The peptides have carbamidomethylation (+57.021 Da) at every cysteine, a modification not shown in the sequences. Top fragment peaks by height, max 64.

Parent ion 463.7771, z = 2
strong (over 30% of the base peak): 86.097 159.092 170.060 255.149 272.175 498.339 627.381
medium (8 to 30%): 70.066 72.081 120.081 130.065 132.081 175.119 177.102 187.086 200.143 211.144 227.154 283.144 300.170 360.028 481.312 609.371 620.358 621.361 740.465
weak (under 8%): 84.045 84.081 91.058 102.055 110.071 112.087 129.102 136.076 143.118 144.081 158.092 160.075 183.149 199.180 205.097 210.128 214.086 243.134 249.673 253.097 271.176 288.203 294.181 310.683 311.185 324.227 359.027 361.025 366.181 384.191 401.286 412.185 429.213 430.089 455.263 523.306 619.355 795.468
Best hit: WLEPLLR, probability 99%
Formula: C45H71N11O10 | Backbone bonds with an ion: 6 of 6 | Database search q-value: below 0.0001 | Observed mass: 925.540 Da
Marked peaks:
y1	175.119
y2	288.203
y3	401.286
y4	498.339
y4^2	249.673
y5	627.381
y6	740.465
b2	300.170
b3	429.213
y1-NH3	158.092
y2-NH3	271.176
y4-NH3	481.312
y5-H2O	609.371
a2	272.175
precursor-NH3^2	455.263
internal PL-CO	183.149
internal PL	211.144
internal LE	243.134
internal PLL	324.227
Imm-P	70.066
Imm-E-H2O	84.045
Imm-L/I	86.097
Imm-E	102.055
Imm-R-NH3	112.087
Imm-W	159.092

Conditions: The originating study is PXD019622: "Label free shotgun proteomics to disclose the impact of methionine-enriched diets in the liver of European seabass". Species sampled: Dicentrarchus labrax. The sample: material: liver; time: 85 days of feeding. Peptides were generated by digestion with trypsin. Instrument: Q Exactive.